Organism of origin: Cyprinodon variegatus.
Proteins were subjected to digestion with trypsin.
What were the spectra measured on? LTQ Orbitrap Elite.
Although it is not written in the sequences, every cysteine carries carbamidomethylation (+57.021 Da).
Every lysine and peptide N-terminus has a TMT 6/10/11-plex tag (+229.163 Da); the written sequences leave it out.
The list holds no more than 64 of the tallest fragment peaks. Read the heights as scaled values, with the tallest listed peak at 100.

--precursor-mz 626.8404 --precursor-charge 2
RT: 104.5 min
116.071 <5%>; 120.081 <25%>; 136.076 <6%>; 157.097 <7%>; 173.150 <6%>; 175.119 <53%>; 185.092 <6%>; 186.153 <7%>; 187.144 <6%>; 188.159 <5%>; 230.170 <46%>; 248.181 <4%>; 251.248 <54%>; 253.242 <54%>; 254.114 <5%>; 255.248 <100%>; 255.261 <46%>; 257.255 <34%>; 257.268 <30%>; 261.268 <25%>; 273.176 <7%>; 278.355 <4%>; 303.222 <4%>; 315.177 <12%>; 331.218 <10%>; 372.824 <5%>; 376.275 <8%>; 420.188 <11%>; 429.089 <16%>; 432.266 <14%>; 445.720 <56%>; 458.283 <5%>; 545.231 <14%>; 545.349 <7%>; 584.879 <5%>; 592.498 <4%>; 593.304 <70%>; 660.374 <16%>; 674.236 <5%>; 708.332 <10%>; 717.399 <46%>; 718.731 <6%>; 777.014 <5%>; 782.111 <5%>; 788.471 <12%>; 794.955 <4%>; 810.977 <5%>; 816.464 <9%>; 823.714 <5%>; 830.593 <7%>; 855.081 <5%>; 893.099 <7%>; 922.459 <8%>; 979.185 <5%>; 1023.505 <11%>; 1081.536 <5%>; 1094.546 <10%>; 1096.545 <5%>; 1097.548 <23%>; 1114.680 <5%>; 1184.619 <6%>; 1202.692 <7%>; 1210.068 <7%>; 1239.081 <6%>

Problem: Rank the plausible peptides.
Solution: TTIDGVFDR [confident, 99%]

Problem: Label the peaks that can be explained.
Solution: 593.304 is y5 | 175.119 is y1 | 230.170 is intact tag | 717.399 is b5 | 120.081 is imm(F) | 660.374 is b4 | 432.266 is b2 | 788.471 is a6 | 420.188 is y3-NH3 | 331.218 is b1 | 708.332 is y6 | 816.464 is b6 | 922.459 is y8 | 545.349 is b3 | 303.222 is a1

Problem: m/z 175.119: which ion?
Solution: The peak at m/z 175.119 is assigned to y1, which represents the last residue (R), charge 1+.

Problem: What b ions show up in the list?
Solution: b1, b2, b3, b4, b5 and b6.

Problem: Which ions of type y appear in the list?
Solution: y1, y5, y6 and y8.